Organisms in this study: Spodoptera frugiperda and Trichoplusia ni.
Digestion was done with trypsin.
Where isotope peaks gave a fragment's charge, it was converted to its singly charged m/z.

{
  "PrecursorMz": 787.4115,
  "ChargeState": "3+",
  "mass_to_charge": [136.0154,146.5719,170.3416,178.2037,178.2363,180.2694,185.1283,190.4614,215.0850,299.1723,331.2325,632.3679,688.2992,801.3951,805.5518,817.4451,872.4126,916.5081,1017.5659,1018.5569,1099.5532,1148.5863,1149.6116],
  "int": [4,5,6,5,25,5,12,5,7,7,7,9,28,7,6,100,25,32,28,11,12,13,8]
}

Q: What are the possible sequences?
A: LAEMNEIAVQLMTVGQTEAALK
Certainty: 0.99
Could also be: none

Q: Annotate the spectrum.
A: y8 817.45 | y9 916.51 | y10 1017.57 | b6 688.30 | b8 872.41 | y11 1148.59 | b2 185.13 | b10 1099.55 | y6 632.37 | internal AVQ 299.17 | b7 801.40 | y3 331.23

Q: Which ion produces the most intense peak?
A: The peak at m/z 817.4451 is y8: the last 8 residues (GQTEAALK), charge 1+.

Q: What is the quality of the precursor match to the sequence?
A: The calculated m/z comes out at 787.4115, for an error of 0.0 ppm.